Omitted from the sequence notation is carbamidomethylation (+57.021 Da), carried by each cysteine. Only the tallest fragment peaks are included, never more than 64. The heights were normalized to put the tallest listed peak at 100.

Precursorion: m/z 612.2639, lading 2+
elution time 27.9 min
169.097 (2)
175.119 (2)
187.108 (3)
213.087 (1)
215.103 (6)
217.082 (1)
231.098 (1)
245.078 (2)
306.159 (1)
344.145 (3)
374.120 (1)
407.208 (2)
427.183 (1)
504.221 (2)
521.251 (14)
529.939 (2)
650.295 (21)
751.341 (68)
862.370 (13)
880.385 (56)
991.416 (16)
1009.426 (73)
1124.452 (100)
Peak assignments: 175.119 [y1 +R], 306.159 [y2 +M], 407.208 [y3 +T], 521.251 [y4 +N], 650.295 [y5 +E], 751.341 [y6 +T], 880.385 [y7 +E], 1009.426 [y8 +E], 1124.452 [y9 +D], 215.103 [b2 +VD], 344.145 [b3 +E], 504.221 [y4-NH3], 862.370 [y7-H2O], 991.416 [y8-H2O], 187.108 [a2], 213.087 [int ET-H2O], 217.082 [int DE-CO], 231.098 [int ET], 245.078 [int DE], 374.120 [int DEE]
Match: VDEETENTMR
Confidence: high, 99%
Theoretical neutral mass: 1222.5136 Da | Error: -0.3 ppm | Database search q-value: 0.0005 | From protein: Collagen alpha-1(XII) chain (COL12A1, Q99715)

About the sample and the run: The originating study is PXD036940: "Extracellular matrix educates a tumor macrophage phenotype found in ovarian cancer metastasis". The sample comes from Homo sapiens. The sample: clinical group: ovarian cancer metastasis; extract: ECM enrichment, urea solubilization, trypsin digest. Digestion was done with trypsin. The instrument in this experiment was Q Exactive.